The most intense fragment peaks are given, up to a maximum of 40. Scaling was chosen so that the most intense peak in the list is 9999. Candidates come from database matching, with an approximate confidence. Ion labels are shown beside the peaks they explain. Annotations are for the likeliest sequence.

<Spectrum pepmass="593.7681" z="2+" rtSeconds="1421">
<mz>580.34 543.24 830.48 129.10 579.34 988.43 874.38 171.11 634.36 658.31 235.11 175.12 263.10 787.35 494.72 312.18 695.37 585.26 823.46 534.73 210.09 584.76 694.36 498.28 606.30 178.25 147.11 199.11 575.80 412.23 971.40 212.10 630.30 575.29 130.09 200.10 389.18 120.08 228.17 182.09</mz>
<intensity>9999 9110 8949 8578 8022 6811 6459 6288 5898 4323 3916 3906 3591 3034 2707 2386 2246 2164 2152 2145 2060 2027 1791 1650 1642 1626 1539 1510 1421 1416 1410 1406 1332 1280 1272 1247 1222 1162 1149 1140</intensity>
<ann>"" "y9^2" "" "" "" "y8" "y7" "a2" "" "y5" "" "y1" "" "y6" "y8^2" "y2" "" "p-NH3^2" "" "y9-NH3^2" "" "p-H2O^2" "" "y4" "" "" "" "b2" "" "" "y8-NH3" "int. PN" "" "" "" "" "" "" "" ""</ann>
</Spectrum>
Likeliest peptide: TPNSEC(cam)SVHR, 0.99
Modified residues: carbamidomethylation on C6 | Elemental formula: C46H75N17O18S | Theoretical neutral mass: 1185.5197 Da | Matched intensity: 43% | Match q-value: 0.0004 | Precursor neutral mass: 1185.522 Da

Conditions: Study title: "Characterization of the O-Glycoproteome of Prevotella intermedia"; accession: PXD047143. The sample analysed here came from Prevotella intermedia ATCC 25611 = DSM 20706. Sample details: strain: ATCC 25611. The protease here was trypsin. Spectra from Orbitrap Fusion Lumos.